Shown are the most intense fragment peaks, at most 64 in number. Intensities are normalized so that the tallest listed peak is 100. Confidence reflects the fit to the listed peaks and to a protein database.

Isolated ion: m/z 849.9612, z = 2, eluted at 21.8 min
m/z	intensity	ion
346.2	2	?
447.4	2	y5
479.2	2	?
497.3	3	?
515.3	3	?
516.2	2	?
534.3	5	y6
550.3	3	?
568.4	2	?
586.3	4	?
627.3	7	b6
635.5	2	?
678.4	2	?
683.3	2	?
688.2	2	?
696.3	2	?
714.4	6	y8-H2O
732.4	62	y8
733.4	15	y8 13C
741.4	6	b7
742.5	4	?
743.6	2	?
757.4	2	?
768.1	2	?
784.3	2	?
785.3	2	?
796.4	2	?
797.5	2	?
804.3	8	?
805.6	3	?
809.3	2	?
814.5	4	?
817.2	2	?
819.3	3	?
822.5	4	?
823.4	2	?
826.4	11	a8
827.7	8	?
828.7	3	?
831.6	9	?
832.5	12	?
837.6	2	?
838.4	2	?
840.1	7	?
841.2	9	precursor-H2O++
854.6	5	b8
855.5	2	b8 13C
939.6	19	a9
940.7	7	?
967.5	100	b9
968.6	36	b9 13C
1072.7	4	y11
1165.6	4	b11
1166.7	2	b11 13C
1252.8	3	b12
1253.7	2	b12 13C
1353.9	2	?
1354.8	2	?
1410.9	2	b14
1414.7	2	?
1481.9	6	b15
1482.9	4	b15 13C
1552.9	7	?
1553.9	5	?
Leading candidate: (cam)-ARAAAENIIPTSTGAAK [weak]; or ARAAAE(cam)NIIPTSTGAAK [very weak]
The peaks do not settle the modification site.
Neutral mass: 1697.908 Da

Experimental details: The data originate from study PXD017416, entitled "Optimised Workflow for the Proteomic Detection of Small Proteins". The sample was obtained from Bacillus subtilis subsp. subtilis str. 168. Experimental condition: strain: 168 trp+; material: cells (intracellular proteins); extract: Lys-C digest; method: LTQ Orbitrap Elite, CID. Frag. method: CID. MS2 resolution: low (0.5 m/z tolerance).